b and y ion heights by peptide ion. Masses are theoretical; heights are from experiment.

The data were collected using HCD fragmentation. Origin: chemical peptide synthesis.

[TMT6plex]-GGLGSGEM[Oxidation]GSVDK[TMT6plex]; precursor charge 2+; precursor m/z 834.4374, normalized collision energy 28
287.192[6] (b1),
344.213[6] (b2),
376.276[100] (y1),
457.297[16] (b3),
491.303[12] (y2),
514.319[8] (b4),
590.371[3] (y3),
601.351[6] (b5),
658.372[3] (b6),
677.403[3] (y4),
691.345[1] (y12^2+),
734.425[8] (y5),
787.415[12] (b7),
881.460[4] (y6),
934.450[2] (b8),
1067.524[2] (y8),
1177.572[1] (b11),
1292.599[8] (b12)

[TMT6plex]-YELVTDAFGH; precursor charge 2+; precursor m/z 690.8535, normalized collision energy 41
156.077[97] (y1),
213.098[47] (y2),
360.167[7] (y3),
393.234[15] (b1),
431.204[4] (y4),
522.276[68] (b2),
635.360[77] (b3),
647.278[1] (y6),
734.429[41] (b4),
835.476[11] (b5),
950.503[100] (b6),
1021.540[20] (b7),
1168.609[4] (b8)

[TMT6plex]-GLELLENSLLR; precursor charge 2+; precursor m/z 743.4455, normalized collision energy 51
175.119[55] (y1),
287.192[34] (b1),
288.203[9] (y2),
400.276[24] (b2),
401.287[8] (y3),
488.319[4] (y4),
529.318[100] (b3),
602.362[7] (y5),
642.402[65] (b4),
731.405[2] (y6),
755.486[20] (b5),
844.489[1] (y7),
884.529[10] (b6),
957.573[2] (y8),
998.572[4] (b7)

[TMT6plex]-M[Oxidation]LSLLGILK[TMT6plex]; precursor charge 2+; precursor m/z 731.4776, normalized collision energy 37
330.236[5] (y4^2+),
376.276[92] (y1),
377.206[36] (b1),
489.360[70] (y2),
490.290[16] (b2),
577.322[15] (b3),
602.444[19] (y3),
659.465[100] (y4),
690.406[11] (b4),
772.549[67] (y5),
803.490[13] (b5),
860.511[17] (b6),
885.633[31] (y6),
972.665[44] (y7),
1085.750[32] (y8)

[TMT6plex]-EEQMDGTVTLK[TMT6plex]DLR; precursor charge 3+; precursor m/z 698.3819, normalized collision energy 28
175.119[9] (y1),
288.203[100] (y2),
359.213[4] (b1),
403.230[2] (y3),
487.813[2] (y6^2+),
488.255[4] (b2),
616.382[27] (y9^2+),
673.896[1] (y10^2+),
747.354[2] (b4),
803.445[2] (y12^2+),
845.958[2] (b11^2+),
862.381[14] (b5),
867.966[2] (y13^2+),
903.471[49] (b12^2+),
919.403[1] (b6),
960.013[3] (b13^2+),
974.620[2] (y6),
1020.451[2] (b7)

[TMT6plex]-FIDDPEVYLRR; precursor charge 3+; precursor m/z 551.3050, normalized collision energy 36
175.119[14] (y1),
304.187[2] (y4^2+),
353.722[16] (y5^2+),
377.239[7] (b1),
418.243[1] (y6^2+),
444.304[2] (y3),
466.769[100] (y7^2+),
490.323[4] (b2),
524.283[4] (y8^2+),
605.350[13] (b3),
607.367[4] (y4),
638.338[1] (y10^2+),
706.436[3] (y5),
720.377[57] (b4),
739.398[2] (b10^2+),
817.429[1] (b5),
835.478[2] (y6),
932.531[2] (y7),
946.472[6] (b6)

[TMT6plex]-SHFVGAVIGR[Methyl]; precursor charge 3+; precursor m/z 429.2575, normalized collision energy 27
189.135[3] (y1),
227.634[14] (b2^2+),
229.658[1] (y4^2+),
246.156[5] (y2),
301.168[61] (b3^2+),
317.202[3] (b1),
343.221[1] (y7^2+),
350.703[12] (b4^2+),
359.240[18] (y3),
379.213[23] (b5^2+),
414.732[12] (b6^2+),
454.261[87] (b2),
458.309[15] (y4),
464.266[2] (b7^2+),
529.346[11] (y5),
586.367[100] (y6),
601.330[24] (b3),
685.436[23] (y7),
700.398[1] (b4),
757.419[2] (b5),
828.457[2] (b6),
832.504[2] (y8)